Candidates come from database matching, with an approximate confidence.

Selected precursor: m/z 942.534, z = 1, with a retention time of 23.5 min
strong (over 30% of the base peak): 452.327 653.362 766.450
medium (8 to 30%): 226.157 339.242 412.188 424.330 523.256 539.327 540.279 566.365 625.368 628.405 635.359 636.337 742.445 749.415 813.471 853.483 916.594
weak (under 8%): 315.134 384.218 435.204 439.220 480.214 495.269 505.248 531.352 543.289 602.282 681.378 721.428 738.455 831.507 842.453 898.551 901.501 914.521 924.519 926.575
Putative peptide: AENPKLISA 99%
Modified residues: none | Elemental formula: C41H71N11O14 | Calculated monoisotopic mass: 941.5182 Da | Backbone bonds with an ion: 7 of 8 | Protein: Putative ATP-dependent RNA helicase DHX57 (DHX57, Q6P158) | Location: 1207-1215 | Organism: Homo sapiens | Observed mass: 941.527 Da
Interpreted peaks:
y5	531.352
y6 +P	628.405
y7 +N	742.445
b3 +AEN	315.134
b4 +P	412.188
b5 +K	540.279
b6 +L	653.362
b7 +I	766.450
b8 +S	853.483
b5-NH3	523.256
b6-H2O	635.359
b6-NH3	636.337
b7-NH3	749.415
a6	625.368
a7	738.455
p-H2O	924.519
int(PK)	226.157
int(PKL)	339.242
int(PKLI)	452.327

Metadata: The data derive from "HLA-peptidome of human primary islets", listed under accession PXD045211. The sample was taken from Homo sapiens. Sample details: material: pancreatic islets; clinical group: non-diabetic donor; treatment: none (untreated); extract: HLA class I-bound peptides (W6/32 immunoprecipitation). Undigested sample; no protease applied. The experiment used timsTOF SCP as its mass spectrometer.